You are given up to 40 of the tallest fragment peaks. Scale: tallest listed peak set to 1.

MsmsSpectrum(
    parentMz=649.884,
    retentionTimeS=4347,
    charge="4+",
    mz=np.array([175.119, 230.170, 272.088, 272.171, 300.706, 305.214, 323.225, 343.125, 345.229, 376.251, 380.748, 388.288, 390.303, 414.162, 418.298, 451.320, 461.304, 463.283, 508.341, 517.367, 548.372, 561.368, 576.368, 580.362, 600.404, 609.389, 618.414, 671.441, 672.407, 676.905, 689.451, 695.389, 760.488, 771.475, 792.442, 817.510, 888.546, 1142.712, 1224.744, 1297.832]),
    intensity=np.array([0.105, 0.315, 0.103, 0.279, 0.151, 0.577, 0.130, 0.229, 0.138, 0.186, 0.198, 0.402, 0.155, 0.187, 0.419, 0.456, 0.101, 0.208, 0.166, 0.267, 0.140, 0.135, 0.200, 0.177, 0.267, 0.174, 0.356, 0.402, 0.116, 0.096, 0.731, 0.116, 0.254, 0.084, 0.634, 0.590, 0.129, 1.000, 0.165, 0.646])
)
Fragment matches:
305.21  whole tag
390.30  a1
418.30  b1
451.32  y1
517.37  b2
561.37  internal-QK[TMTpro]
580.36  y2
600.40  b3-H2O
618.41  b3
671.44  b4-H2O
676.91  y6²⁺
689.45  b4
695.39  y3
760.49  b5
792.44  y4
817.51  b6
888.55  b7
1224.74  y5
Putative peptide: [TMTpro]-IVTAAGAENIQK[TMTpro]PDEK[TMTpro]
Confidence: confident
Modifications: a TMTpro tag on the N-terminus, a TMTpro tag on K12 and a TMTpro tag on K16
Bonds covered: 13 of 15
Protein's organism: Mus musculus
Precursor neutral mass: 2595.507 Da

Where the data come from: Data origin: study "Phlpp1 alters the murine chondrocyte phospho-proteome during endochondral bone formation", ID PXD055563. The sample was prepared from Mus musculus. Experimental condition: material: chondrocytes; extract: total protein (unenriched); fraction: 07. Digestion of the proteins employed trypsin. Tandem mass spectra were obtained on Orbitrap Fusion Lumos.